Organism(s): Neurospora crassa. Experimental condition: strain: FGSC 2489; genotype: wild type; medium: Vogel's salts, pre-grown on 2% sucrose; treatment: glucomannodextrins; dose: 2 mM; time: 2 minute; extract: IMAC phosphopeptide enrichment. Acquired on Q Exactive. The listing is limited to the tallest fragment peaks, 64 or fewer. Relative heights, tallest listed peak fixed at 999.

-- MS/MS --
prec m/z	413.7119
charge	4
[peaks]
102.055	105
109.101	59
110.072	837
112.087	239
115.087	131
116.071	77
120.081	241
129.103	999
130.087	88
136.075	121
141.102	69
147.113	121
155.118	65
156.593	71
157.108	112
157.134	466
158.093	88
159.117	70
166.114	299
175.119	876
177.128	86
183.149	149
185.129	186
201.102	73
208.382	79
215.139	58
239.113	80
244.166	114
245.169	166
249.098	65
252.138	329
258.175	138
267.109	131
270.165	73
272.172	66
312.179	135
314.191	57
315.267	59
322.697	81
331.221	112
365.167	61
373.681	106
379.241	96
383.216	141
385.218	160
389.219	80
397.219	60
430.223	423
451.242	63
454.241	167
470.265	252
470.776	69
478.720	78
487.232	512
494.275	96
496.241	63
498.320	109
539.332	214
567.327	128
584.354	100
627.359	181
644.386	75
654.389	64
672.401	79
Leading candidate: RLDS(+79.97)LKLQDGDRR - near certain
PTMs: phosphorylation on S4
Elemental formula: C64H115N24O25P
Theoretical neutral mass: 1650.8203 Da
Bonds covered: 7 of 12
Measured neutral mass: 1650.818 Da
Residues the ladder does not order: R1-D3, S4-L5, Q8-D9, G10-D11
Marked peaks: 175.119 y1, 331.221 y2, 166.114 y2^2+, 252.138 y4^2+, 373.681 y6^2+, 430.223 y7^2+, 494.275 y8^2+, 385.218 b3, 157.108 y1-H2O, 158.093 y1-NH3, 314.191 y2-NH3, 365.167 y6-NH3^2+, 454.241 b4-H3PO4, 567.327 b5-H3PO4, 389.219 prec-H3PO4^4+, 112.087 immonium R-NH3